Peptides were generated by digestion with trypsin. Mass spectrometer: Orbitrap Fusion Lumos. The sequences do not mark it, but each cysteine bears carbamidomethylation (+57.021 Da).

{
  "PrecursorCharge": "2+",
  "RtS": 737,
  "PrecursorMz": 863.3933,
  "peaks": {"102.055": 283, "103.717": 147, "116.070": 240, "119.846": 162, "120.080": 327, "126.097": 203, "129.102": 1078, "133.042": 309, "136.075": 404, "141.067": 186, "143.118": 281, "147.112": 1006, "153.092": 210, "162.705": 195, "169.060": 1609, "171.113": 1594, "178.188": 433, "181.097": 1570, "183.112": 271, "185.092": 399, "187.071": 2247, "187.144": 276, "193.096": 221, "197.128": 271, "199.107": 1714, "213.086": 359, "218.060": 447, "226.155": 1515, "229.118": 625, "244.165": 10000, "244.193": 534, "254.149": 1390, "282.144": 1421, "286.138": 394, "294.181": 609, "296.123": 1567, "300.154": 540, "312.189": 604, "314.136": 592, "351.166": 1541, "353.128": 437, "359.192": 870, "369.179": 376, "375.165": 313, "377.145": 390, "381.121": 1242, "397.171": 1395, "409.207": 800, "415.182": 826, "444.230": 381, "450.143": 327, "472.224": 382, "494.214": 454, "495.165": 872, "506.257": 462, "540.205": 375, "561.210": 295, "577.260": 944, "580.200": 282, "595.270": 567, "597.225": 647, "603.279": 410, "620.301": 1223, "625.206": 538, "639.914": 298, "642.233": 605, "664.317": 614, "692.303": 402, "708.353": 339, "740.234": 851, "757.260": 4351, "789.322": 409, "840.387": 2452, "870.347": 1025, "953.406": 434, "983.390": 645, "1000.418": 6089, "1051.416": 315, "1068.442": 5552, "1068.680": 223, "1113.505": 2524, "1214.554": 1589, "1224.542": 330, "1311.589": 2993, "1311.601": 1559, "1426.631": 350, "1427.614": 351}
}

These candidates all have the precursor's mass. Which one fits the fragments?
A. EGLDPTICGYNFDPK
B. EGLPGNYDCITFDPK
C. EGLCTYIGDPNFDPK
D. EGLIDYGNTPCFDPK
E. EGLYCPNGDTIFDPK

EGLDPTICGYNFDPK (A). How many b and y ions match? 14 for A, 7 for B, 8 for C, 7 for D and 7 for E.

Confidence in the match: very strong, 99%
Peak labels: 102.06 a1, 120.08 imm F, 129.10 y1-H2O, 133.04 imm C(cam), 136.08 imm Y, 143.12 internal-GL-CO, 147.11 y1, 169.06 b2-H2O, 171.11 internal-GL, 181.10 internal-PT-H2O, 185.09 internal-DP-CO, 187.07 b2, 199.11 internal-PT, 213.09 internal-DP, 218.06 internal-CG, 226.16 y2-H2O, 229.12 internal-LD, 244.17 y2, 282.14 b3-H2O, 286.14 internal-GLD, 294.18 internal-PTI-H2O, 296.12 internal-DPT-H2O, 300.15 b3, 312.19 internal-PTI, 314.14 internal-DPT, 359.19 y3, 377.15 internal-NFD, 381.12 internal-CGY, 397.17 b4-H2O, 415.18 b4, 472.22 internal-PTIC, 495.17 internal-CGYN, 506.26 y4, 540.21 internal-YNFD, 595.27 b6-H2O, 603.28 y5-NH3, 620.30 y5, 692.30 internal-PTICGY, 708.35 b7-H2O, 840.39 y7, 983.39 y8-NH3, 1000.42 y8, 1113.51 y9, 1214.55 y10, 1311.60 y11, 1426.63 y12